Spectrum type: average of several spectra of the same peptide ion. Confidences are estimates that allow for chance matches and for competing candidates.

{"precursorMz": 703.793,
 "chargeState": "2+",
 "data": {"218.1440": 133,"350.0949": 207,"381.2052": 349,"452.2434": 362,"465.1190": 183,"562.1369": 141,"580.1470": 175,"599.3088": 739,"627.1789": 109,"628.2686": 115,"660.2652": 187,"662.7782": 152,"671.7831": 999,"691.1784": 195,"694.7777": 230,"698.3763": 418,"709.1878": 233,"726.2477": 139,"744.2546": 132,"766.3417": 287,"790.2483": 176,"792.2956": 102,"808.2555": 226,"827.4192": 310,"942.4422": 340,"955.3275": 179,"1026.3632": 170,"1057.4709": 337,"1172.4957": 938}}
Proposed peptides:
  SM[Oxidation]DDDEVFAYAK (0.99)
Modifications: oxidation on M2; Calculated mass: 1405.5708 Da; Bond coverage: 10 of 11; Stretches of unproven order: A11-K12
Assigned peaks: {"218.1440": "y2", "350.0949": "b3", "381.2052": "y3", "452.2434": "y4", "465.1190": "b4", "562.1369": "b5-H2O", "580.1470": "b5", "599.3088": "y5", "628.2686": "y11-CH4SO²⁺", "660.2652": "y11²⁺", "671.7831": "prec-CH4SO²⁺", "691.1784": "b6-H2O", "694.7777": "prec-H2O²⁺", "698.3763": "y6", "709.1878": "b6", "744.2546": "b7-CH4SO", "790.2483": "b7-H2O", "808.2555": "b7", "827.4192": "y7", "942.4422": "y8", "955.3275": "b8", "1026.3632": "b9", "1057.4709": "y9", "1172.4957": "y10"}

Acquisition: Sample: Zea mays. Fragmentation: CID.